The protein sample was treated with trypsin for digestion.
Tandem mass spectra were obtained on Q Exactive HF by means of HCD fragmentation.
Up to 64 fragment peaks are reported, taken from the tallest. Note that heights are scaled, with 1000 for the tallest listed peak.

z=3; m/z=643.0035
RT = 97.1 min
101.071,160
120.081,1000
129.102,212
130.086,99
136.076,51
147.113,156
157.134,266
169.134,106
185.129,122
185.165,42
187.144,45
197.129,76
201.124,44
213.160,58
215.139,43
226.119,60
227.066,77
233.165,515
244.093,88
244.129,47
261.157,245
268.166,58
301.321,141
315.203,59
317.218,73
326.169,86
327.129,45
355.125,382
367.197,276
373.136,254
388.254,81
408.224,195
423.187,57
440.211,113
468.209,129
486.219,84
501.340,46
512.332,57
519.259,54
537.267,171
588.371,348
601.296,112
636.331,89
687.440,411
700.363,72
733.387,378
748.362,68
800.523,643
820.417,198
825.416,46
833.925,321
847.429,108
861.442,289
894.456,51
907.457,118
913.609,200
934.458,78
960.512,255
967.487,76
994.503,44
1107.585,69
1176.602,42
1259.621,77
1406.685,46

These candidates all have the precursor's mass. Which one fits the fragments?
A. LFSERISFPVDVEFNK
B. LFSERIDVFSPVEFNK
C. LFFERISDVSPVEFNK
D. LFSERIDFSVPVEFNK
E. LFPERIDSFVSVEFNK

B, sequence LFSERIDVFSPVEFNK. Matched b and y ions: 7 for A, 14 for B, 11 for C, 10 for D and 7 for E.

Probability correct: 0.99
Ion assignments:
147.113,y1 +K
408.224,y3 +FN
537.267,y4 +E
636.331,y5 +V
733.387,y6 +P
367.197,y6 2+
820.417,y7 +S
967.487,y8 +F
907.457,y15 2+
261.157,b2 +LF
861.442,b7
960.512,b8 +V
1107.585,b9 +F
833.925,b14 2+
129.102,y1-H2O
130.086,y1-NH3
244.129,y2-NH3
519.259,y4-H2O
1176.602,b10-H2O
825.416,b14-NH3 2+
233.165,a2
169.134,int(PV-CO)
197.129,int(PV)
326.169,int(PVE)
120.081,imm F
Another precursor seems to contribute: EDQILVSLAGLK, charge 2, m/z 643.37; its peaks: y3 317.218, b3 373.136, y4 388.254, b4 486.219, y5 501.340, y6 588.371, y7 687.440, y8 800.523, y9 913.609